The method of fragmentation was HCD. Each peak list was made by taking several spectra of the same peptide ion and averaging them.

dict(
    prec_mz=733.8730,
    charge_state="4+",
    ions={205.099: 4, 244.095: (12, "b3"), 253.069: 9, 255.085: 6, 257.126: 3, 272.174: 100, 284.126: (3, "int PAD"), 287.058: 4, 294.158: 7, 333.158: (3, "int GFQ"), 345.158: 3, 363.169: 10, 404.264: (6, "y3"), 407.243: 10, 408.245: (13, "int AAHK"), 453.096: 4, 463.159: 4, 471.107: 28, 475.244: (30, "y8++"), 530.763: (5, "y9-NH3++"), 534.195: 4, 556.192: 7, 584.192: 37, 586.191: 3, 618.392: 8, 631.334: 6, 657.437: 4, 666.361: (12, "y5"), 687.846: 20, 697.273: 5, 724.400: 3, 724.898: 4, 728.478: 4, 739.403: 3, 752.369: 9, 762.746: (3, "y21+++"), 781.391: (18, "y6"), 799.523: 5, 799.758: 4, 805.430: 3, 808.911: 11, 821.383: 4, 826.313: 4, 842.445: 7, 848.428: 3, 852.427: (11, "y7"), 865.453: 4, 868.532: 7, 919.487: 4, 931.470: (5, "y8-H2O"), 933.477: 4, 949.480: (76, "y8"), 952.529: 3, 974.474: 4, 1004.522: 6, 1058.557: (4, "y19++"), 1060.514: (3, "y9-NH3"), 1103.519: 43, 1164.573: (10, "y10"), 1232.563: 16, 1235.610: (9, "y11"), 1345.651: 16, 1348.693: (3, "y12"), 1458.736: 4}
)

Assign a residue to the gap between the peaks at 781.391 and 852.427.
Subtraction gives 71.036, which matches the residue mass of alanine (A) (71.037).

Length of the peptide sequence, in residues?
Peptide length = 27 residues.

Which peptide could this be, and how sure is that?
  GEGFQQAVAAHKFNVLASQPADFDRTK (prob. 99%)

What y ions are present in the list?
y3, y5, y6, y7, y8, y10, y11, y12, y19 and y21.

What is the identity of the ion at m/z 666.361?
At m/z 666.361: y5, corresponding to the last 5 residues (FDRTK), charge 1+.